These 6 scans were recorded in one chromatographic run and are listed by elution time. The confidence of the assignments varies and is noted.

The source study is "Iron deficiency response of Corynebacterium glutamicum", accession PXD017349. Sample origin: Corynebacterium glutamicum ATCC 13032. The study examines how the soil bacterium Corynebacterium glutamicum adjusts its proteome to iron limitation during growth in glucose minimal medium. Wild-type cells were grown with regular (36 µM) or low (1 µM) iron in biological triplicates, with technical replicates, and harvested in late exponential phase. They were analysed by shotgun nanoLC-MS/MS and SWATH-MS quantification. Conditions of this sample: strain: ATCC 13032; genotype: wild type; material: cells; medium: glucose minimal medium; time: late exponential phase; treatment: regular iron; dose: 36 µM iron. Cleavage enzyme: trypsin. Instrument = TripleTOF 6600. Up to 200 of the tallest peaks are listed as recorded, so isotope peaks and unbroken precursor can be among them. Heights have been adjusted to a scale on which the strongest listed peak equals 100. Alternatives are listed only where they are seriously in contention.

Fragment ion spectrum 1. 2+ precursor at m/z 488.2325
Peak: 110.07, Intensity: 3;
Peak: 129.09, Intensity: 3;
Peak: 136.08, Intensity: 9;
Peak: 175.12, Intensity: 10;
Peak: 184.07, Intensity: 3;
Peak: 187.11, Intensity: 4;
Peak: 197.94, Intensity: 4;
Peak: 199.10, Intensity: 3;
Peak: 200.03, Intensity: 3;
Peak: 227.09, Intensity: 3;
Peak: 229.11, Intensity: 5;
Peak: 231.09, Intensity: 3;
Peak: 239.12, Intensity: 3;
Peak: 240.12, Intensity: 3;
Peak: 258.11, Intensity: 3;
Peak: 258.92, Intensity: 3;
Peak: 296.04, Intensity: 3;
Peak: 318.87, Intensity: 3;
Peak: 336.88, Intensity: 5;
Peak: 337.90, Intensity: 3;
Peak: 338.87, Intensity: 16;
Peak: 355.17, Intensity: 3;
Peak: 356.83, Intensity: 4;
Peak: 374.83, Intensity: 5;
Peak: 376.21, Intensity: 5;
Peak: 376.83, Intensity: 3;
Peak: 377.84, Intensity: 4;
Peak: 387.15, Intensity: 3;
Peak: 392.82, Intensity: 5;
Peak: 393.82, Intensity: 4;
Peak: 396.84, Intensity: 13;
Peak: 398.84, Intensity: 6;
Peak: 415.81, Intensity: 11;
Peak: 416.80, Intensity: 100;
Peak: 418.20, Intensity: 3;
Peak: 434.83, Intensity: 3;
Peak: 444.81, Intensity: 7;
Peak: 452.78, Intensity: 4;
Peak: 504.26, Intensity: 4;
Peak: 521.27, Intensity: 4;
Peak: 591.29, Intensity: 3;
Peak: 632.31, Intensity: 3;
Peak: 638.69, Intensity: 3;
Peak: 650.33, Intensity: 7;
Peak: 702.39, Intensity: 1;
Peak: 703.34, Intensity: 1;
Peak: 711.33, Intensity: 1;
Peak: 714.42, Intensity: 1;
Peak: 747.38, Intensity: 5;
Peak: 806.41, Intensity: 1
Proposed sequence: NNPEQFAR
Match confidence: fair, 70%
Alternatives: none
Marked peaks:
* 175.12 = y1
* 504.26 = y4-NH3
* 521.27 = y4
* 632.31 = y5-H2O
* 650.33 = y5
* 747.38 = y6

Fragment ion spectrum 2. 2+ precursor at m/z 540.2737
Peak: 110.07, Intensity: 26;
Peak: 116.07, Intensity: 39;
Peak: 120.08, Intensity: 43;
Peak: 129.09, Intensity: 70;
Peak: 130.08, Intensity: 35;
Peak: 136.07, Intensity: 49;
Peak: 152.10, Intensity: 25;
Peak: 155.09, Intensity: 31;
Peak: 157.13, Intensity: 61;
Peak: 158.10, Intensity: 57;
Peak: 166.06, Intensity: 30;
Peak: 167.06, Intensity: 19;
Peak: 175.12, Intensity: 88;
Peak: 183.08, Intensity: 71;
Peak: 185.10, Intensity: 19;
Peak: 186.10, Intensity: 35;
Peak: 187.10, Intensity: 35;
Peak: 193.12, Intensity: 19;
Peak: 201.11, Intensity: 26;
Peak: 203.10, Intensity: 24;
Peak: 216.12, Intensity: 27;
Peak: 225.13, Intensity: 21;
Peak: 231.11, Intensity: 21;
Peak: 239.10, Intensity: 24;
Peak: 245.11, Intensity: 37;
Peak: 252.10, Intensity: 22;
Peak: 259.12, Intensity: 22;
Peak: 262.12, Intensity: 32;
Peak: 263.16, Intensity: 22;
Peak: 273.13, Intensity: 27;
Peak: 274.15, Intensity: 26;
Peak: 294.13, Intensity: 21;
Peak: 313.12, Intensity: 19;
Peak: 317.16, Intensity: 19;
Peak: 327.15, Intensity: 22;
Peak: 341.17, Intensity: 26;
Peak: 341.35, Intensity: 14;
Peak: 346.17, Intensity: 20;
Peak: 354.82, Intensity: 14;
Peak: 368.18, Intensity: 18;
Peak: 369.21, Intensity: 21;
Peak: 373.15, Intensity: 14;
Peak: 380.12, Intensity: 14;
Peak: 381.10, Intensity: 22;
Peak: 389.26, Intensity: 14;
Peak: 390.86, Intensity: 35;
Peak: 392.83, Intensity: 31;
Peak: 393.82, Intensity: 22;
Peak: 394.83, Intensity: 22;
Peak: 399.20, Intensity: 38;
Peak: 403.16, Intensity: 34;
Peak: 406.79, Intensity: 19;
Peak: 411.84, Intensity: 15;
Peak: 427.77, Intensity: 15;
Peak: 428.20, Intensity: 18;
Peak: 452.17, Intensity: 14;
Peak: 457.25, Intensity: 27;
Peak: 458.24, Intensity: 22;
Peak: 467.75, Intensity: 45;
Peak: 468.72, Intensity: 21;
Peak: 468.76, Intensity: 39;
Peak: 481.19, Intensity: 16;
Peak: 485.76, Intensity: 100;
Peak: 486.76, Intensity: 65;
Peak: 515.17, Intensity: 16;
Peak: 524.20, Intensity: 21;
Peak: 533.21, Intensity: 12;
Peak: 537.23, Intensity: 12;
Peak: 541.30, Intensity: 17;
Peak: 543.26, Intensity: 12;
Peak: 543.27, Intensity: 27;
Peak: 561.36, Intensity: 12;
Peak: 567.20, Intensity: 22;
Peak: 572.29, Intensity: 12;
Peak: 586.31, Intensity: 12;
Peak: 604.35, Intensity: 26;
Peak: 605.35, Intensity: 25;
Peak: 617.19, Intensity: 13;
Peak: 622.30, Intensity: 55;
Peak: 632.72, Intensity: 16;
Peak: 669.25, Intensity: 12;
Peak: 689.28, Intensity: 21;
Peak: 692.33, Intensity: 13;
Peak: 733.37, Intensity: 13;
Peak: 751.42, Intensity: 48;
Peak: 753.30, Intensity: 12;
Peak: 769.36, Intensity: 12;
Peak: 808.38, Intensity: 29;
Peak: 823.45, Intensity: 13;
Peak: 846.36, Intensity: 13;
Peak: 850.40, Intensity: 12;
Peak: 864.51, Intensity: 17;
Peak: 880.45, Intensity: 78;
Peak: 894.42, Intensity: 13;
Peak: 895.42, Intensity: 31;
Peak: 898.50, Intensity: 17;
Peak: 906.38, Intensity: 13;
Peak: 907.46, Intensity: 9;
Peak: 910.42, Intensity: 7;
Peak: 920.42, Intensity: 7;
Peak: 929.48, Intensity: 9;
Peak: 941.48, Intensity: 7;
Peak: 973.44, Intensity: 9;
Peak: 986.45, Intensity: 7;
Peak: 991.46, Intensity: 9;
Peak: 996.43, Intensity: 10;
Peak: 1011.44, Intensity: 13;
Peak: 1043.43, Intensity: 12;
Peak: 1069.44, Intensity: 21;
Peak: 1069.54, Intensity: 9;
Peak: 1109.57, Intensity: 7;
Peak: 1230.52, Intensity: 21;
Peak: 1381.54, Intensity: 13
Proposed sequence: AQEFGGTITR
Match confidence: fair, 70%
Alternatives: none
Marked peaks:
* 120.08 = imm(F)
* 175.12 = y1
* 389.26 = y3
* 604.35 = y6
* 751.42 = y7
* 880.45 = y8

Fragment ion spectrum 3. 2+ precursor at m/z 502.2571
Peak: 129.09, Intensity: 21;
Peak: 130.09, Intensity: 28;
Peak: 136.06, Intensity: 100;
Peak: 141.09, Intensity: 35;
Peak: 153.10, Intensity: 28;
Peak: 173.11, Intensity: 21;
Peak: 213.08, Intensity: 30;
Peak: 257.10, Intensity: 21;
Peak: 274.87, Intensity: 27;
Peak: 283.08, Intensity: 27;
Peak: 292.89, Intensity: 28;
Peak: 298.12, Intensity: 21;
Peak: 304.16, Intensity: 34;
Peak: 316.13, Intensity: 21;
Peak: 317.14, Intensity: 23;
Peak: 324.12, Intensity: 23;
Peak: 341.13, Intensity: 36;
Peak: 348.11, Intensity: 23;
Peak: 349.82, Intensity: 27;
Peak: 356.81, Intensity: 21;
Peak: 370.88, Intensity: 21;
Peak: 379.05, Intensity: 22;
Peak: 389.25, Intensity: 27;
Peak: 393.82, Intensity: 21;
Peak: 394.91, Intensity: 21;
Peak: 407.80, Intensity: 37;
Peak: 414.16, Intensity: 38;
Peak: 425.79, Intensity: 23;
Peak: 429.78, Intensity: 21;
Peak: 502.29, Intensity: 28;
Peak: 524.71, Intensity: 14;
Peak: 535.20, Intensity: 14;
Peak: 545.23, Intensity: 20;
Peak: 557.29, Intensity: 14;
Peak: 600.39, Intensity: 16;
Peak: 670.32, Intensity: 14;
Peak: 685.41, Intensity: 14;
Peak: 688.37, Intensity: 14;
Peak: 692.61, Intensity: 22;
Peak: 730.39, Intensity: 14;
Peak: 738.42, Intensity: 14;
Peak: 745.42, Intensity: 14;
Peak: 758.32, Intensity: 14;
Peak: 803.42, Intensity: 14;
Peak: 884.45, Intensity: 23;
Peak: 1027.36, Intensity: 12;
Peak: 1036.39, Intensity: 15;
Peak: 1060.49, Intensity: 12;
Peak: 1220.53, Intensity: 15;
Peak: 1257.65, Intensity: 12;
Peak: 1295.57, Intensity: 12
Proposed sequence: no reliable match

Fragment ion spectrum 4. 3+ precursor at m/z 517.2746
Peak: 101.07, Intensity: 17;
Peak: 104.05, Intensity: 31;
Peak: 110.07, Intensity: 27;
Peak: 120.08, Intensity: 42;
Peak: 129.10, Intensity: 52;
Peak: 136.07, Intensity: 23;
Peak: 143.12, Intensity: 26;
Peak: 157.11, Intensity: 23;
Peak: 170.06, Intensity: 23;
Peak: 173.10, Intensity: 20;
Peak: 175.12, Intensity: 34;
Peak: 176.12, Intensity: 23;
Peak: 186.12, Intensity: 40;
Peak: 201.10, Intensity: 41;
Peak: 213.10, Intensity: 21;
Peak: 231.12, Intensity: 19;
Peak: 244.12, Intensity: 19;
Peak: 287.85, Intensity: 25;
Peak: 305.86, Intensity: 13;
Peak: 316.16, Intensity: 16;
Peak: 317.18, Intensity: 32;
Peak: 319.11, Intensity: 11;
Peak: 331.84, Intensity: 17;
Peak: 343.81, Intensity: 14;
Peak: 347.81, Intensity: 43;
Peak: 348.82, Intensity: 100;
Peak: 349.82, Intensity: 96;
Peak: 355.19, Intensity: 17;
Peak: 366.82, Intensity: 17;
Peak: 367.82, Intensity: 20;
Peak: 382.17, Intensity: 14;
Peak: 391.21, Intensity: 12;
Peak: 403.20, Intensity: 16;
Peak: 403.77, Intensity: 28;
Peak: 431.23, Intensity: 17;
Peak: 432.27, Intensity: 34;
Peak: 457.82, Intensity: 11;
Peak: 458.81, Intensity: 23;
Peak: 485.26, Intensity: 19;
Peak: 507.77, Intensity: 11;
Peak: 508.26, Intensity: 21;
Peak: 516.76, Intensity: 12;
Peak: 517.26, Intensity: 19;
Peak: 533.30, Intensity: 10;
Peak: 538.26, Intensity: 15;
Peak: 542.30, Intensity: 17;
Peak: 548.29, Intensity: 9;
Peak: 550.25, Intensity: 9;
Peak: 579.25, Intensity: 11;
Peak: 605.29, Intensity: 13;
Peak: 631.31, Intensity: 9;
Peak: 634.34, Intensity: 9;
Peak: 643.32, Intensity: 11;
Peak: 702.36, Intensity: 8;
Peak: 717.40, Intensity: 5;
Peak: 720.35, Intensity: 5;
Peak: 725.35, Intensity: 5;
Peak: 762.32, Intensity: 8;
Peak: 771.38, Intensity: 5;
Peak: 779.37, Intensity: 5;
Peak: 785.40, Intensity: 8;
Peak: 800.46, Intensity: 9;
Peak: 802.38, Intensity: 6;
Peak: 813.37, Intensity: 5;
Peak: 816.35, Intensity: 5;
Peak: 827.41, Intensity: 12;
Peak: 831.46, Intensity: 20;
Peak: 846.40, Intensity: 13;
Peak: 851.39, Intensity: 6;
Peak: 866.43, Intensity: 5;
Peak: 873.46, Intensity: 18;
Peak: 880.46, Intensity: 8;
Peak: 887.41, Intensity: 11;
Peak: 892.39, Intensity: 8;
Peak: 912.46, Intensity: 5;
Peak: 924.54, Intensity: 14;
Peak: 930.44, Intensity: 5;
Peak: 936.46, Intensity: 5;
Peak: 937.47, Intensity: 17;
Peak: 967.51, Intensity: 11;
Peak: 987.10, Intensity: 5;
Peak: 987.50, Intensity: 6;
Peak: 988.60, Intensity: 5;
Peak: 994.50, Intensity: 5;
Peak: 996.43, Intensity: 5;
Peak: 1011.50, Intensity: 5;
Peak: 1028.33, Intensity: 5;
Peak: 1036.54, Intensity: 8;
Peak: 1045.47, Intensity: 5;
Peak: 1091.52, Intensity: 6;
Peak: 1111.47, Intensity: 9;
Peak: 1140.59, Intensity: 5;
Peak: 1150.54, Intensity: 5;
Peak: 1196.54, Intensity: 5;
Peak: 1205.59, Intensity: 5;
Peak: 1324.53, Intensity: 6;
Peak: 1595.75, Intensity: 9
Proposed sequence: no confident match

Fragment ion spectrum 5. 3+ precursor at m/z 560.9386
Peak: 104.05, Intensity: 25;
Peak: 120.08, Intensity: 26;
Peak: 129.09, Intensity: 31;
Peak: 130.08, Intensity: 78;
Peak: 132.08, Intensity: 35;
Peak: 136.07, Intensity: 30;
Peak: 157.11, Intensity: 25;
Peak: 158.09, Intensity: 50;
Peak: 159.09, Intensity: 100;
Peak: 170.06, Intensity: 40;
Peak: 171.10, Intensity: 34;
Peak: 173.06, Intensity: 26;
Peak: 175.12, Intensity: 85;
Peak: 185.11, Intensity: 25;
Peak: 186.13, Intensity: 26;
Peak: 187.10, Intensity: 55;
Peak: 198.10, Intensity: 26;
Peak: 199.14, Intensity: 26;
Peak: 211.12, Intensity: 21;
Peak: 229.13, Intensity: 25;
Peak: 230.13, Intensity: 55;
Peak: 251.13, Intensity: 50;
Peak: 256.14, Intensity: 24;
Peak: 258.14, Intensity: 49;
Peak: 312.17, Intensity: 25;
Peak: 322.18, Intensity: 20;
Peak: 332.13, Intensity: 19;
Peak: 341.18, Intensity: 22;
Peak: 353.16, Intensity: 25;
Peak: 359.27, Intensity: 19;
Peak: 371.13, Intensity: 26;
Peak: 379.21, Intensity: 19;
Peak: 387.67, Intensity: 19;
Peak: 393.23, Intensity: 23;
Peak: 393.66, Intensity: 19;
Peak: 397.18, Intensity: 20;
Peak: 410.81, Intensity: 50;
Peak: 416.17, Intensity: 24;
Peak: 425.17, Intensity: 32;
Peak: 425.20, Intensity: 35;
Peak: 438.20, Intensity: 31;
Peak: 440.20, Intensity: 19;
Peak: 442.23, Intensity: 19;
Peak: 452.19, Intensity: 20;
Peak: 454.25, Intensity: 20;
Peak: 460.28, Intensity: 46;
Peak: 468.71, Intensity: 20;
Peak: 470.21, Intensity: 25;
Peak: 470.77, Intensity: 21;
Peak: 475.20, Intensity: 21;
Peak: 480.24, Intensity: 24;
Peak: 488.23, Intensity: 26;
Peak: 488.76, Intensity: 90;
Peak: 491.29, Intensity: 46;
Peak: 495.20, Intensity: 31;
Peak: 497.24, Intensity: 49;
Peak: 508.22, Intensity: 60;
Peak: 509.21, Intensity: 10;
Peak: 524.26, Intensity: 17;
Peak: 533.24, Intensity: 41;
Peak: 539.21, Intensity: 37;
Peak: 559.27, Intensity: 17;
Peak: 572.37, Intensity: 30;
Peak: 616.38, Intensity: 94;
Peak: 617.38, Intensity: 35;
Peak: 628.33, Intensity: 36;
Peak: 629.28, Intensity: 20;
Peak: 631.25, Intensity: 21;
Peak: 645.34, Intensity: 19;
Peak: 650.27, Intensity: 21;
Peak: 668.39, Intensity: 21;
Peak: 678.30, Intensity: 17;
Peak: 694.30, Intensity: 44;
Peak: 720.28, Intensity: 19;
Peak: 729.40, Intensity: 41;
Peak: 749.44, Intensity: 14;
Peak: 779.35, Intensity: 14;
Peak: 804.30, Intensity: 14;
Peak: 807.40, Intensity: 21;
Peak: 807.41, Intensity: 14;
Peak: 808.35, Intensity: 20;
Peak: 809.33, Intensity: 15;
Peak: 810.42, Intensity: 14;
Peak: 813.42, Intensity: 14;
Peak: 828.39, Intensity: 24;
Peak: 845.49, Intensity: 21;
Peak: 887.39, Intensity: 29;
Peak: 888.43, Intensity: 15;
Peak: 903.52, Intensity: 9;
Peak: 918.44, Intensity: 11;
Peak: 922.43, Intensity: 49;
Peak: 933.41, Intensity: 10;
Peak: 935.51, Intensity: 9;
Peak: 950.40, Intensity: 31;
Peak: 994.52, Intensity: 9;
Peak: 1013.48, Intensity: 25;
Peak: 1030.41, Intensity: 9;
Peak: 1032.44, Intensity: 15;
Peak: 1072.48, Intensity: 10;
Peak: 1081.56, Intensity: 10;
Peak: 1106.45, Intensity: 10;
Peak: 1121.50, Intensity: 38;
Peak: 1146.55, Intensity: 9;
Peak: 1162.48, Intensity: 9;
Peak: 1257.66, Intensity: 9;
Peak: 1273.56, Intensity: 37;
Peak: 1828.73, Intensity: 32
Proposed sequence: unidentified

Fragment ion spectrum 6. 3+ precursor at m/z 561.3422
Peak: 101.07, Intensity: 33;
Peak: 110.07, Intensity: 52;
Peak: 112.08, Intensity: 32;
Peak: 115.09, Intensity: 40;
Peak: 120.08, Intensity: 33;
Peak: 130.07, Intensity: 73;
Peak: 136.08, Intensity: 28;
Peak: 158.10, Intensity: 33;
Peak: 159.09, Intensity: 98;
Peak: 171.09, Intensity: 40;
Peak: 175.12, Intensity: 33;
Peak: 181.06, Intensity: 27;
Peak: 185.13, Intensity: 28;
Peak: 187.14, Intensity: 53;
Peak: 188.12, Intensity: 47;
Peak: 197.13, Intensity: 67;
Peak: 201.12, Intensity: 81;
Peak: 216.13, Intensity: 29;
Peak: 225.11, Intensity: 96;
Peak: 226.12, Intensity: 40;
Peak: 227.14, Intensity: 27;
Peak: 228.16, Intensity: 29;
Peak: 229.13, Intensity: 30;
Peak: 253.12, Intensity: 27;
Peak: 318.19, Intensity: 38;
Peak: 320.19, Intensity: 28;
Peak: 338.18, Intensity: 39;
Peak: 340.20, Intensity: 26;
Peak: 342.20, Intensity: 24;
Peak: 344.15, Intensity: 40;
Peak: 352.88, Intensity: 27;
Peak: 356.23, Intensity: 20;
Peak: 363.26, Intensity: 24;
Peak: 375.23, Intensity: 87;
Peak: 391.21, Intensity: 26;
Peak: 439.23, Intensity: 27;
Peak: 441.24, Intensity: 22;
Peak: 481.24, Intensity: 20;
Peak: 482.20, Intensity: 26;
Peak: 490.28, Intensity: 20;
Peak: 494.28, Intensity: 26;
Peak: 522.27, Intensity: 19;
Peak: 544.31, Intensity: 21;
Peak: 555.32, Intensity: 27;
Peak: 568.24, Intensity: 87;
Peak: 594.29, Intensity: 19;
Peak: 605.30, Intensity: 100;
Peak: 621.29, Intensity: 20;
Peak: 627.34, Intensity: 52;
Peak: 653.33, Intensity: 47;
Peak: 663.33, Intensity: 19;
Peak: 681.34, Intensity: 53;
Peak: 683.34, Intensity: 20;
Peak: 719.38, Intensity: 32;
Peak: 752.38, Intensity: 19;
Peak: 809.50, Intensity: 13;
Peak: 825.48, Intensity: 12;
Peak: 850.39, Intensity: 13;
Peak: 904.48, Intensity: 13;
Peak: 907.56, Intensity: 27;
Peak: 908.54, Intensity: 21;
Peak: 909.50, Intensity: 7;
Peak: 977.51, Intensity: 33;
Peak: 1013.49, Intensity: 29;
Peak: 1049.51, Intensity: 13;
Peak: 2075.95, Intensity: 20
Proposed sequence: unknown